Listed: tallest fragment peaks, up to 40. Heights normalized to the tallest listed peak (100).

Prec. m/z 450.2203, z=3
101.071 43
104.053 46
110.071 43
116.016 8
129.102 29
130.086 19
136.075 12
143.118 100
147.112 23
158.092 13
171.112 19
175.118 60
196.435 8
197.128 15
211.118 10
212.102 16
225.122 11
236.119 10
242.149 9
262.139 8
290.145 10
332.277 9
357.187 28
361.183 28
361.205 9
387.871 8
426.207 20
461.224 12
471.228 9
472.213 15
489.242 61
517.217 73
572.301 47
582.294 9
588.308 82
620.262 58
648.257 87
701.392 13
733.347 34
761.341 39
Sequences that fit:
1. RAEC(+57.02)MLVQADR (very strong, 99%)
Mods: carbamidomethylation on C4
Formula: C53H93N19O18S2
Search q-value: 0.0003
Protein: Plastin-3 (LOC115568982, A0A671WPF7)
Protein positions: 320-330
Species: Sparus aurata
Residues the ladder does not order: R1-E3
What each peak is:
* 101.071 = imm Q
* 104.053 = imm M
* 158.092 = y1-17
* 175.118 = y1
* 211.118 = b2-17
* 236.119 = y4-18^2
* 290.145 = y2
* 357.187 = b3
* 361.183 = y3
* 471.228 = y4-18
* 472.213 = y4-17
* 489.242 = y4
* 517.217 = b4
* 588.308 = y5
* 620.262 = a5
* 648.257 = b5
* 701.392 = y6
* 733.347 = a6
* 761.341 = b6

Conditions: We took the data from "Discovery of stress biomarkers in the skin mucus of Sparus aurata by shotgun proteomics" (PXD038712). The sample analysed here came from Sparus aurata. Digested with trypsin. The spectra were recorded on Q Exactive.